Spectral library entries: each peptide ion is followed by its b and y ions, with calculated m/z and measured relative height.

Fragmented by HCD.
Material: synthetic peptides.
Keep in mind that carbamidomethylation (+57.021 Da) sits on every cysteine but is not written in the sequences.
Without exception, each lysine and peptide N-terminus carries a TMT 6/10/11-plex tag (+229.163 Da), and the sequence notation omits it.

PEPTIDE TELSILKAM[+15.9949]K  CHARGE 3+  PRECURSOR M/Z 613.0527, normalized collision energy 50
886.545;25 [b6]
773.461;42 [b5]
660.377;100 [b4]
657.924;2 [b8++]
622.405;8 [b7++]
573.345;50 [b3]
460.260;87 [b2]
376.276;30 [y1]
331.218;33 [b1]

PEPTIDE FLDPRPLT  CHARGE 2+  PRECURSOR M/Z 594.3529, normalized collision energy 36
605.350;100 [b3]
583.356;97 [y5]
490.323;8 [b2]
377.239;8 [b1]
330.202;5 [y3]

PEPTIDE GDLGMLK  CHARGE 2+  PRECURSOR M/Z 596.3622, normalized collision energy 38
905.533;7 [y6]
816.449;21 [b6]
790.506;38 [y5]
703.365;45 [b5]
677.422;31 [y4]
620.400;12 [y3]
572.324;30 [b4]
515.303;20 [b3]
489.360;26 [y2]
402.219;100 [b2]
376.276;61 [y1]
287.192;13 [b1]

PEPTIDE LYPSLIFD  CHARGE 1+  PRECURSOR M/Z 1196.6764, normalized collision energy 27
1063.639;33 [b7]
916.570;79 [b6]
854.429;19 [y7]
803.486;53 [b5]
691.366;19 [y6]
690.402;14 [b4]
603.370;3 [b3]
506.318;100 [b2]
343.254;30 [b1]

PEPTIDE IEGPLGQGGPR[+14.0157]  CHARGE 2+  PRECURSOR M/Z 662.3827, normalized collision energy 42
1038.578;18 [b9]
981.511;60 [y10]
924.535;17 [b7]
852.469;73 [y9]
796.477;37 [b6]
795.447;21 [y8]
739.455;40 [b5]
698.394;4 [y7]
626.371;15 [b4]
585.310;20 [y6]
529.318;77 [b3]
528.289;9 [y5]
472.297;95 [b2]
400.230;19 [y4]
343.254;100 [b1]
343.209;11 [y3]
286.187;16 [y2]
189.135;43 [y1]

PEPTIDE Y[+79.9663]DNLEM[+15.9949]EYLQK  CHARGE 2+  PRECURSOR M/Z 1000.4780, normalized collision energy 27
1624.680;18 [b10]
1496.622;15 [b9]
1412.729;35 [y9]
1383.538;17 [b8]
1220.474;22 [b7]
1185.602;14 [y7]
1091.432;7 [b6]
1056.560;14 [y6]
944.396;41 [b5]
909.524;16 [y5]
815.354;24 [b4]
780.482;33 [y4]
702.270;14 [b3]
617.418;33 [y3]
588.227;100 [b2]
504.334;50 [y2]
473.200;21 [b1]
376.276;79 [y1]

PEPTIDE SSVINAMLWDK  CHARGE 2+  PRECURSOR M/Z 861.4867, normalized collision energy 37
1346.698;12 [b10]
1318.739;3 [y9]
1231.671;5 [b9]
1219.671;12 [y8]
1106.587;17 [y7]
1045.591;23 [b8]
992.544;13 [y6]
932.507;39 [b7]
921.507;15 [y5]
801.467;46 [b6]
790.466;22 [y4]
730.430;39 [b5]
677.382;37 [y3]
616.387;35 [b4]
503.303;60 [b3]
491.303;27 [y2]
404.234;45 [b2]
376.276;100 [y1]
317.202;19 [b1]

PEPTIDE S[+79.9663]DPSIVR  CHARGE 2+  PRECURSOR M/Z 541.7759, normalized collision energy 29
908.433;5 [b6]
809.364;4 [b5]
696.280;1 [b4]
686.383;5 [y6]
571.356;100 [y5]
512.195;70 [b2]
474.303;1 [y4]
397.169;8 [b1]
387.271;1 [y3]
274.187;3 [y2]
175.119;19 [y1]